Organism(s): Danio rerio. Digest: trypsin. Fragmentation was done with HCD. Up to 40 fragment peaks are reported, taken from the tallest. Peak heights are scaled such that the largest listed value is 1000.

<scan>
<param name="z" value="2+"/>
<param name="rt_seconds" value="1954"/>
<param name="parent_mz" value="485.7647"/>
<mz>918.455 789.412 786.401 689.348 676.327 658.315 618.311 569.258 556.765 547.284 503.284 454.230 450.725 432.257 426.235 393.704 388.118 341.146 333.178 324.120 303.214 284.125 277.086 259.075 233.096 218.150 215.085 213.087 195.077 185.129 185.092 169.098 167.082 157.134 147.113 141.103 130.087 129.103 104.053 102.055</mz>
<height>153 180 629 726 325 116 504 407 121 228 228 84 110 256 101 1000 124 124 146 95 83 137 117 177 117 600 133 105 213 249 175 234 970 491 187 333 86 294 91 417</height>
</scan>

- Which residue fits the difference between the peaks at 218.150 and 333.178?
  The gap is 115.028, which matches aspartate (D), residue mass 115.027.

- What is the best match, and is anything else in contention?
  IAPADGIDAK
Reliability: 0.99
Alternative assignments: none close

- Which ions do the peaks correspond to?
  147.113 -> y1 | 218.150 -> y2 | 333.178 -> y3 | 503.284 -> y5 | 618.311 -> y6 | 689.348 -> y7 | 786.401 -> y8 | 393.704 -> y8 2+ | 185.129 -> b2 | 129.103 -> y1-H2O | 130.087 -> y1-NH3 | 157.134 -> a2 | 141.103 -> internal AP-CO | 169.098 -> internal AP | 284.125 -> internal PAD | 341.146 -> internal PADG | 454.230 -> internal PADGI | 569.258 -> internal PADGID
Probably co-isolated: EM(+15.99)EMELEDERK [z=3] - 277.086 -> b2 | 303.214 -> y2 | 432.257 -> y3 | 547.284 -> y4 | 676.327 -> y5 | 789.412 -> y6 | 918.455 -> y7